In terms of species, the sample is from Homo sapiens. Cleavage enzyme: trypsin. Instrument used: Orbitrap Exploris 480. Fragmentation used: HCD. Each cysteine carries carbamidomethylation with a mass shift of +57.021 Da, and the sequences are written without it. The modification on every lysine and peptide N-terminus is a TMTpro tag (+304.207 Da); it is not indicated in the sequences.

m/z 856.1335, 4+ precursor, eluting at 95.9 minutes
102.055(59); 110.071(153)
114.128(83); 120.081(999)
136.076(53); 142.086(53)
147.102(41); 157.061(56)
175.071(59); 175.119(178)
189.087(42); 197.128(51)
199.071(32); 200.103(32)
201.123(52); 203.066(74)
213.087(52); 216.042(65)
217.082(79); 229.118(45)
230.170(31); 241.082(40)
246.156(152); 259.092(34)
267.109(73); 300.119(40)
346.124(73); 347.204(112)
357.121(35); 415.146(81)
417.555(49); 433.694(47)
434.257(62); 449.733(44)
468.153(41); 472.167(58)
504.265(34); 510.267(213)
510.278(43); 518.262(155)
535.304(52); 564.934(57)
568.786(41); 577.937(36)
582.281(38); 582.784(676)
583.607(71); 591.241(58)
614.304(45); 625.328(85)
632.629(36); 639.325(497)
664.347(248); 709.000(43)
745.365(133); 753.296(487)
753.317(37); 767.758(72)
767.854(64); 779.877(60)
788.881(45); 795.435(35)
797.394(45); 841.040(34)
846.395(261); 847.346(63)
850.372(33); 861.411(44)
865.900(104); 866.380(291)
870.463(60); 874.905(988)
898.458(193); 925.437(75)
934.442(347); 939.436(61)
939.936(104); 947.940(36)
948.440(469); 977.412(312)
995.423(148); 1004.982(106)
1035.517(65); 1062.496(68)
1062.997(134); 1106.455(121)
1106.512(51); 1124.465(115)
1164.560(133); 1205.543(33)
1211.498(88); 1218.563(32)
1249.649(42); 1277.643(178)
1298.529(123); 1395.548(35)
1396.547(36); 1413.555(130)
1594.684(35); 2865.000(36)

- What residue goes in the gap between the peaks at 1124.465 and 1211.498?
  The gap is 87.033, which matches serine (S), residue mass 87.032.

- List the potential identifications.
  * ETEPHHELPDSDGFLDSSEEIY(+79.97)YTAR | 98%

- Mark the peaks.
  E immonium at 102.055, H immonium at 110.071, F immonium at 120.081, Y immonium at 136.076, int SS-18 at 157.061, int SS at 175.071, y1 at 175.119, int SE-28 at 189.087, int SE-18 at 199.071, int LD-28 at 201.123, int DS at 203.066, int PD at 213.087, Y(ph) immonium at 216.042, int SE at 217.082, int LD at 229.118, int EE-18 at 241.082, y2 at 246.156, int EE at 259.092, int HE at 267.109, int PDS at 300.119, int SEE at 346.124, y3 at 347.204, int IY(+79.97) at 357.121, int PDSD at 415.146, y6^2 at 433.694, b1 at 434.257, b5^2 at 449.733, int PDSDG at 472.167, y4 at 510.267, b6^2 at 518.262, b2 at 535.304, b7^2 at 582.784, b13^3 at 583.607, int PHHEL at 614.304, b14^3 at 632.629, b8^2 at 639.325, b3 at 664.347, b10^2 at 745.365, y5 at 753.296, b11-18^2 at 779.877, b11^2 at 788.881, b12^2 at 846.395, b13-18^2 at 865.900, y6 at 866.380, a5 at 870.463, b13^2 at 874.905, b5 at 898.458, b14-18^2 at 939.436, b14-18^2 M+1 at 939.936, b14^2 at 948.440, y7-18 at 977.412, y7 at 995.423, b15^2 at 1004.982, b6 at 1035.517, b16^2 at 1062.496, b16^2 M+1 at 1062.997, y8-18 at 1106.455, y8 at 1124.465, b7 at 1164.560, y9 at 1211.498, a8 at 1249.649, b8 at 1277.643, y10 at 1298.529, y11-18 at 1395.548, y11-18 M+1 at 1396.547, y11 at 1413.555

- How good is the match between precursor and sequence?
  Using the theoretical m/z of 856.1322, one obtains an error of +1.6 ppm.

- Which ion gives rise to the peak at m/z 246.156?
  The peak at m/z 246.156 is assigned to y2, which represents the last 2 residues (AR), charge 1+.

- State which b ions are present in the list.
  b1, b2, b3, b5, b6, b7, b8, b10, b11, b12, b13, b14, b15 and b16.

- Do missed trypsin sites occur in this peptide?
  Missed sites: 0.